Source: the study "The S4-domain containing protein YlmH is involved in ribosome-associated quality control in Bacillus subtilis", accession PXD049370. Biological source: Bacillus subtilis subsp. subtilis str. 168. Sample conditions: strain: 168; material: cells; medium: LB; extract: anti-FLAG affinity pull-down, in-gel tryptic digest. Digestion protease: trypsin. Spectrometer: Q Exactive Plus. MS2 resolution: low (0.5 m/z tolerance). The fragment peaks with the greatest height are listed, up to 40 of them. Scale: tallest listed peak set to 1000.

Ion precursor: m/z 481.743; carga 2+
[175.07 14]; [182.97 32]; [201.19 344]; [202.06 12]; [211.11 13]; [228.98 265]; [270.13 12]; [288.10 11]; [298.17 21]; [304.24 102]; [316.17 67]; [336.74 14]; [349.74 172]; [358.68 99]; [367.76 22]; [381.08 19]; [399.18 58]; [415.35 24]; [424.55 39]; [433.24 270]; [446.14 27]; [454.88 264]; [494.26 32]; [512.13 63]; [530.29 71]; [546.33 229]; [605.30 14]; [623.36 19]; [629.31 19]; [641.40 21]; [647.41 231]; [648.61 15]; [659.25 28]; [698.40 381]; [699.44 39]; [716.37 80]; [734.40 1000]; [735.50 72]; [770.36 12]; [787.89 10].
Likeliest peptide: DLSTLEER
ID confidence: secure, 99%
Modifications: none
Share of listed intensity explained: 71%
Cleavages seen: 5 of 7
Protein: Uncharacterized HTH-type transcriptional regulator FruR (fruR, O31713)
Residues: 39-46
Measured neutral mass: 961.471 Da
Fragment annotation: 201.19 (a2), 228.98 (b2), 298.17 (b3-H2O), 304.24 (y2), 316.17 (b3), 358.68 (y6-H2O^2), 367.76 (y6^2), 399.18 (b4-H2O), 433.24 (y3), 530.29 (b5), 546.33 (y4), 641.40 (b6-H2O), 647.41 (y5), 659.25 (b6), 716.37 (y6-H2O), 734.40 (y6), 735.50 (y6 iso1), 770.36 (b7-H2O)